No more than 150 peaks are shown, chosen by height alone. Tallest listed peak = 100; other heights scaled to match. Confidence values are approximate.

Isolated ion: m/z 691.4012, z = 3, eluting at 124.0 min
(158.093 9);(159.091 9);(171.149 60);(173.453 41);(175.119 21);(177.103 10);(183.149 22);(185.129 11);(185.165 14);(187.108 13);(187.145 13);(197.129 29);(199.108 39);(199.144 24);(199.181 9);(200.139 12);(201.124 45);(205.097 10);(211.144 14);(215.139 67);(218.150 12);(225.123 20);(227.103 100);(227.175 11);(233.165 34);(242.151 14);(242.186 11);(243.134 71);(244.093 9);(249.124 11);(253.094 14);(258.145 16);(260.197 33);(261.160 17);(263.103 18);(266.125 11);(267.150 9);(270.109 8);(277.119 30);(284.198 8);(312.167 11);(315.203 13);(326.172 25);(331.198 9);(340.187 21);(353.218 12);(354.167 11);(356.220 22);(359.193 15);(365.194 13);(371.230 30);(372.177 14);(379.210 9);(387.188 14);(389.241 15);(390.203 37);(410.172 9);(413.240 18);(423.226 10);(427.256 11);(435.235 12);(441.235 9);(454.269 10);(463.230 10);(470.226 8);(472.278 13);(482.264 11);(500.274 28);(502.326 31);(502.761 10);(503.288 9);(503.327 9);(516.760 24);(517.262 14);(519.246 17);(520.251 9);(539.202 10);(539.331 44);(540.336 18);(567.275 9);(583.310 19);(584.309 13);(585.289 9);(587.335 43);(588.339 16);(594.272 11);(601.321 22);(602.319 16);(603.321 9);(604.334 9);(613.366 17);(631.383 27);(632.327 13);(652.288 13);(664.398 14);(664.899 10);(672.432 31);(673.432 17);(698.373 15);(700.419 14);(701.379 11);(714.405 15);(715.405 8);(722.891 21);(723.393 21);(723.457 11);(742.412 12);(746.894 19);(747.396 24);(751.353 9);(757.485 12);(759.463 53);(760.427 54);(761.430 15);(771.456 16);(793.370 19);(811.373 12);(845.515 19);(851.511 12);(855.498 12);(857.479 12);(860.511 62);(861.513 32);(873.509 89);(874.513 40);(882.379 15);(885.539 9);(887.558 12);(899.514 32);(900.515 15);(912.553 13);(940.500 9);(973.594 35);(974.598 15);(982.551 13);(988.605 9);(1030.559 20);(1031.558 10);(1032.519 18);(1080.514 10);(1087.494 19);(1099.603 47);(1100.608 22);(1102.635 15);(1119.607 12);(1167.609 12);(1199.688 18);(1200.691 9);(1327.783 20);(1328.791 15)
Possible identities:
1. KLFEIEIPEITSGIIEIK [0.99]
Modifications: none
Chemical formula: C97H162N20O29
Monoisotopic mass: 2071.1817 Da
Error: +0.1 ppm
Intensity explained: 34%
Cleavages seen: 12 of 17
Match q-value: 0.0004
From protein: Transcription termination/antitermination protein NusA (nusA, D5RDJ3)
Residues the ladder does not order: K1-L2, F3-I5, G13-I14, I17-K18
Assignments:
| m/z | ion |
|---|---|
| 242.19 | b2 |
| 258.15 | int SGI |
| 260.20 | y2 |
| 284.20 | int GII |
| 340.19 | int EIP |
| 354.17 | int EIE-18 |
| 356.22 | int IEI |
| 359.19 | int ITSG |
| 371.23 | y3-18 |
| 372.18 | int EIE |
| 389.24 | y3 |
| 390.20 | int LFE |
| 413.24 | int GIIE |
| 441.24 | int PEIT |
| 502.33 | y4 |
| 503.29 | int LFEI |
| 503.33 | y4 isotope |
| 519.25 | int FEIE |
| 520.25 | int FEIE isotope |
| 585.29 | int PEITSG |
| 613.37 | b5-18 |
| 631.38 | b5 |
| 672.43 | y6 |
| 673.43 | y6 isotope |
| 742.41 | b6-18 |
| 759.46 | y7 |
| 760.43 | b6 |
| 761.43 | b6 isotope |
| 845.52 | a7 |
| 855.50 | b7-18 |
| 860.51 | y8 |
| 861.51 | y8 isotope |
| 873.51 | b7 |
| 874.51 | b7 isotope |
| 973.59 | y9 |
| 974.60 | y9 isotope |
| 1099.60 | b9 |
| 1100.61 | b9 isotope |
| 1102.64 | y10 |
| 1199.69 | y11 |
| 1200.69 | y11 isotope |

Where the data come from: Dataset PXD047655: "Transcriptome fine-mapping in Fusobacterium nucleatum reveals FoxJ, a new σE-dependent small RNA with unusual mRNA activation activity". Derived from Fusobacterium nucleatum subsp. nucleatum ATCC 23726. Experimental condition: strain: ATCC 23726; material: cells; genome: NZ_CP028109.1. Protein digestion was performed with trypsin. The measurements used Orbitrap Fusion as the mass spectrometer and HCD for fragmentation.